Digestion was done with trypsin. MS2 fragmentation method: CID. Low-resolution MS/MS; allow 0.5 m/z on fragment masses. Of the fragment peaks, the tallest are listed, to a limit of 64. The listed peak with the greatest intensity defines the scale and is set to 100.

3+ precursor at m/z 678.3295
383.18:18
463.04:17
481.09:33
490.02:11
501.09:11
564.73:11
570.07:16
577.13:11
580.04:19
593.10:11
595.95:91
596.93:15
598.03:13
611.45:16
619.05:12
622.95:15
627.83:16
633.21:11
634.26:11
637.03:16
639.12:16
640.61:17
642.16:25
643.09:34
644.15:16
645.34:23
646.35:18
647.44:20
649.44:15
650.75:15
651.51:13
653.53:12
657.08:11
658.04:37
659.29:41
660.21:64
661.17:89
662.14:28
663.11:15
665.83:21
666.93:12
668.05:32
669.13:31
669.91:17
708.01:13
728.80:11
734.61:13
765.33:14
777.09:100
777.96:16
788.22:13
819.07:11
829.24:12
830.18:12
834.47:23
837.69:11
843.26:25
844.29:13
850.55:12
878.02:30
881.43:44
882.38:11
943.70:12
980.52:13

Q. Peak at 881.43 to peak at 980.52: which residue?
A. The separation is 99.09, consistent with valine (V) at residue mass 99.07.

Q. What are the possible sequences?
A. DYSDPPPAPIVDFEELTK - very strong, 99%

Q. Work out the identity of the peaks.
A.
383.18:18 ?
463.04:17 ?
481.09:33 b4
490.02:11 ?
501.09:11 ?
564.73:11 ?
570.07:16 ?
577.13:11 ?
580.04:19 ?
593.10:11 ?
595.95:91 y10²⁺
596.93:15 ?
598.03:13 ?
611.45:16 ?
619.05:12 ?
622.95:15 ?
627.83:16 ?
633.21:11 ?
634.26:11 ?
637.03:16 ?
639.12:16 ?
640.61:17 ?
642.16:25 ?
643.09:34 ?
644.15:16 ?
645.34:23 ?
646.35:18 ?
647.44:20 ?
649.44:15 ?
650.75:15 ?
651.51:13 ?
653.53:12 ?
657.08:11 ?
658.04:37 ?
659.29:41 ?
660.21:64 ?
661.17:89 ?
662.14:28 ?
663.11:15 ?
665.83:21 ?
666.93:12 ?
668.05:32 ?
669.13:31 ?
669.91:17 ?
708.01:13 b13²⁺
728.80:11 ?
734.61:13 ?
765.33:14 ?
777.09:100 y14²⁺
777.96:16 ?
788.22:13 ?
819.07:11 ?
829.24:12 ?
830.18:12 ?
834.47:23 y15²⁺
837.69:11 ?
843.26:25 b8
844.29:13 b8+i
850.55:12 ?
878.02:30 y16²⁺
881.43:44 y7
882.38:11 y7+i
943.70:12 ?
980.52:13 y8

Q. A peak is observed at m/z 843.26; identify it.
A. mz=843.26; ion=b8; description=the first 8 residues (DYSDPPPA), charge 1+

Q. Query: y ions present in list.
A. y7, y8, y10, y14, y15 and y16.